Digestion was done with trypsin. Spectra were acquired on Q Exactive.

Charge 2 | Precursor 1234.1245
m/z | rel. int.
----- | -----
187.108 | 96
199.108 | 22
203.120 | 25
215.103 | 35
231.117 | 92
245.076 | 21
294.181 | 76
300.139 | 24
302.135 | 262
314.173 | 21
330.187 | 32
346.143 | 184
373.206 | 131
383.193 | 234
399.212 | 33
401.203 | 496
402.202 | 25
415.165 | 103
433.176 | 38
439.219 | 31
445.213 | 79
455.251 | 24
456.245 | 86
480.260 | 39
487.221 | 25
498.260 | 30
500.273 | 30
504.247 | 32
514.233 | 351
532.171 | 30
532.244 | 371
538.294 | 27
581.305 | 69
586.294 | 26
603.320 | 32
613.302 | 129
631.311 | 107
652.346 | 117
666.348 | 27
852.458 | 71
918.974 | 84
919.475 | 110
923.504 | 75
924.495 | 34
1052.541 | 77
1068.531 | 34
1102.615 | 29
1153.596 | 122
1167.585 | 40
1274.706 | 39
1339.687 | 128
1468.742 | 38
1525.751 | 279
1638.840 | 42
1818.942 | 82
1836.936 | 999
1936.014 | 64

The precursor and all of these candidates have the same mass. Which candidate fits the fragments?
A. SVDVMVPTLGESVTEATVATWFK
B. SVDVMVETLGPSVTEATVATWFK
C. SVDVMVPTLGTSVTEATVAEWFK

A

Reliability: confident
Fragment ions: 1836.936: y17+, 401.203: b4+, 532.244: b5+, 514.233: b5-H2O+, 1525.751: y14+, 302.135: b3+, 383.193: b4-H2O+, 346.143: internal DVM, 373.206: a4+, 613.302: b6-H2O+, 1339.687: y12+, 1153.596: y10+, 652.346: y5+, 919.475: y17++ 13C, 631.311: b6+, 187.108: b2+, 231.117: internal VM, 918.974: y17++, 1818.942: y17-H2O+, 445.213: internal VDVM, 1052.541: y9+, 294.181: y2+, 923.504: y8+, 852.458: y7+, 581.305: y4+, 1936.014: y18+, 1638.840: y15+, 480.260: y3+, 1468.742: y13+, 215.103: internal VD, 924.495: b9-H2O+, 504.247: a5+, 603.320: a6+, 330.187: internal VMV, 498.260: internal PTLGE, 203.120: internal VM-CO, 199.108: internal PT, 314.173: internal VDV